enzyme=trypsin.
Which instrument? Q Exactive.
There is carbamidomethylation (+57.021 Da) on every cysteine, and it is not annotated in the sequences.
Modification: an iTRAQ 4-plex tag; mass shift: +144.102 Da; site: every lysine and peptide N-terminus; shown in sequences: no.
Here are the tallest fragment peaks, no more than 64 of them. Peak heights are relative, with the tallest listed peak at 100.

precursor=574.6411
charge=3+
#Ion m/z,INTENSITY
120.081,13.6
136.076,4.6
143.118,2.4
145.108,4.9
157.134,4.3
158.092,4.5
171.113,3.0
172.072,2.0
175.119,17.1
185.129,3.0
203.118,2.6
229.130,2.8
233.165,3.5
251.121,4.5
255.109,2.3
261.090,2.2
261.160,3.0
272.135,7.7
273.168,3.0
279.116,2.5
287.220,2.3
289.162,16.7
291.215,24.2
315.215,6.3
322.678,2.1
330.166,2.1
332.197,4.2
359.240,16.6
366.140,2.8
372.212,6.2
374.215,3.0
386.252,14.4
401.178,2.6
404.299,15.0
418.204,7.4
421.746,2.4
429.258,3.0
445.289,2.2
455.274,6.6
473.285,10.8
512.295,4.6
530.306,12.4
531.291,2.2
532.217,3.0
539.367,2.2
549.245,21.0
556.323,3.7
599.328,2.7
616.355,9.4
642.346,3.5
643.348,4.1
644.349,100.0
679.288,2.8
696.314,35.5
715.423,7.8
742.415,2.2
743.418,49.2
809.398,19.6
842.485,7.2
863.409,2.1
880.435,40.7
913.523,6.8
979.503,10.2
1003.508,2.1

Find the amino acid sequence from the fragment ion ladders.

In neutral form, the 3+ precursor at m/z 574.6411 has a mass of 1720.901 Da.

y ions in order from the C-terminus, measured from water plus a proton (19.018):
y1 175.119: +156.101 = R
y2 289.162: +114.043 = N
y3 418.204: +129.042 = E
y4 549.245: +131.041 = M
y5 696.314: +147.069 = F
y6 809.398: +113.084 = L/I
y7 880.435: +71.037 = A
y8 979.503: +99.068 = V
MH+ exceeds the last y ion by 742.41, corresponding to unidentified residues

b ladder (N-terminus first), start = proton (1.007):
b2 315.215: +314.208 = tentatively A + V, or G + L/I, after taking off the terminal +144.10, order unknown
b3 386.252: +71.037 = A
b4 473.285: +87.033 = S
b5 530.306: +57.021 = G
b6 644.349: +114.043 = N
b7 743.418: +99.069 = V
b8 842.485: +99.067 = V
b9 913.523: +71.038 = A

That gives (314.208 Da)ASGNVVALFMENR; these steps do not settle the rest. I and L are not distinguished.

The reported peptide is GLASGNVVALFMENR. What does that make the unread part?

Gap 314.208 -> (+144.10)-GL (314.208)
The peptide's calculated mass is 1720.905 Da.

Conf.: high
Assignments: 644.349 = b6, 743.418 = b7, 880.435 = y7, 696.314 = y5, 549.245 = y4, 809.398 = y6, 175.119 = y1, 289.162 = y2, 386.252 = b3, 120.081 = F immonium, 530.306 = b5, 473.285 = b4, 979.503 = y8, 616.355 = a6, 715.423 = a7, 272.135 = y2-NH3, 418.204 = y3, 842.485 = b8, 913.523 = b9, 455.274 = b4-H2O, 315.215 = b2, 145.108 = whole tag, 512.295 = b5-H2O, 251.121 = int. FM-CO, 158.092 = y1-NH3, 157.134 = int. LA-CO, 332.197 = int. ALF, 233.165 = int. LF-CO, 171.113 = int. VA, 261.160 = int. LF, 532.217 = y4-NH3, 185.129 = int. LA, 679.288 = y5-NH3, 401.178 = y3-NH3, 279.116 = int. FM, 143.118 = int. VA-CO, 287.220 = a2, 445.289 = a4, 261.090 = int. ME, 863.409 = y7-NH3, 172.072 = int. GN